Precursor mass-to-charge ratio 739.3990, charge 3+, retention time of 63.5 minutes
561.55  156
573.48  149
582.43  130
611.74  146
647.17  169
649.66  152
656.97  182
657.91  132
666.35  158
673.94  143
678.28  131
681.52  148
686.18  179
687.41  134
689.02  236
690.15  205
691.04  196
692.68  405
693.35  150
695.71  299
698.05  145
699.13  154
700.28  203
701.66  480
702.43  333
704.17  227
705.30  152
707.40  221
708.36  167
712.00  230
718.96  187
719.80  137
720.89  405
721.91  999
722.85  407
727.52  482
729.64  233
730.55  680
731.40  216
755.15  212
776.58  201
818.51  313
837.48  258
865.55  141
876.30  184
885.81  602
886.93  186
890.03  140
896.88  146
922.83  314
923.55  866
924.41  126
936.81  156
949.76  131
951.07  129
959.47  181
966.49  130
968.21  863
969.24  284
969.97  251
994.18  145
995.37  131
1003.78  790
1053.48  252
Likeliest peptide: LPAPTKPLPFTSEELEFTAK, probability 99%
Mods: none; Molecular formula: C104H162N22O31; Theoretical neutral mass: 2215.1776 Da; Precursor error: -1.1 ppm; Explained intensity: 18%; Cleavages seen: 8 of 19; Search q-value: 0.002; Neutral mass: 2215.175 Da; Order taken from the database: L1-P2, P4-L8, P9-T11, L15-F17, T18-K20
Assigned peaks:
y17++ 968.21
y18++ 1003.78
b8+ 818.51
y7+ 837.48
y9+ 1053.48
b14++ 755.15
b17++ 949.76
b11++ 582.43
y8+ 966.49

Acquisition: Only two runs are present: one labelled as a control and one labelled 'PDSSalt', probably a salt treatment or a different sample type. The protease used was trypsin. Fragmentation type: CID. Fragment tolerance: 0.5 m/z.